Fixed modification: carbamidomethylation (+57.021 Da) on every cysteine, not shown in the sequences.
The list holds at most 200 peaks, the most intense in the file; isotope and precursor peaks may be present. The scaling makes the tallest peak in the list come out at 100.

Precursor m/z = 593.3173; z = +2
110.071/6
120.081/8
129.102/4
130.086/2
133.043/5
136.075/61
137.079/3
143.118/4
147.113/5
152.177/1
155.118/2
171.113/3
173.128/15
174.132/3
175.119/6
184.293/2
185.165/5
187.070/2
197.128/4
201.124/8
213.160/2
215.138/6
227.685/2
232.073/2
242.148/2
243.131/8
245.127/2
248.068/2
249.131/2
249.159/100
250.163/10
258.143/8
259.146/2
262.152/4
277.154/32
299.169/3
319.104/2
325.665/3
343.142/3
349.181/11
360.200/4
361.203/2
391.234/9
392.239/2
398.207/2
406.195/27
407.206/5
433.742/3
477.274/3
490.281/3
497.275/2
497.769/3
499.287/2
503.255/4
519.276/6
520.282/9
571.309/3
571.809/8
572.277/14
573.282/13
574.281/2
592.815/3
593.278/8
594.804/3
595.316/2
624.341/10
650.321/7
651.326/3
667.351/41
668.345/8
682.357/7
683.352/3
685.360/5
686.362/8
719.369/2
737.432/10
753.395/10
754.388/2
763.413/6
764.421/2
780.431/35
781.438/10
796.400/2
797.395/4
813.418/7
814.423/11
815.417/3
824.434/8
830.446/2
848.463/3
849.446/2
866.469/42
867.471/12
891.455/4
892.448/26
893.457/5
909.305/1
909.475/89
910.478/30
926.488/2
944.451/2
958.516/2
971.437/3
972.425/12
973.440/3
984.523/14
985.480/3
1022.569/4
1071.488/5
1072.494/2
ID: YIEIFK[Carbamyl]SSR, probability 0.90
Modifications: carbamylation on K6 | Calculated monoisotopic mass: 1184.6190 Da | Bond coverage: 8 of 8 | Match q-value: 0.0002
Marked peaks:
y1 +R: 175.119
y2 +S: 262.152
y3 +S: 349.181
y4 +K[Carbamyl]: 520.282
y5 +F: 667.351
y6 +I: 780.431
y7 +E: 909.475
y8 +I: 1022.569
b2 +YI: 277.154
b3 +E: 406.195
b4 +I: 519.276
y2-NH3: 245.127
y4-NH3: 503.255
y5-NH3: 650.321
y5-NH3²⁺: 325.665
y6-NH3: 763.413
y7-NH3: 892.448
a2: 249.159
int IE-CO: 215.138
int IE: 243.131
imm(F): 120.081
imm(Y): 136.075
imm(Y) 13C: 137.079
a2 13C: 250.163
y5-NH3 13C: 651.326
y6-NH3 13C: 764.421
y6 13C: 781.438
y7-NH3 13C: 893.457
y7 13C: 910.478

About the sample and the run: Sample origin: Homo sapiens. Sample details: material: colon biopsy tissue; clinical group: severe ulcerative colitis; treatment: none (no infliximab history). Enzyme used for proteolysis: trypsin. Data were collected with HCD fragmentation on Orbitrap Exploris 480.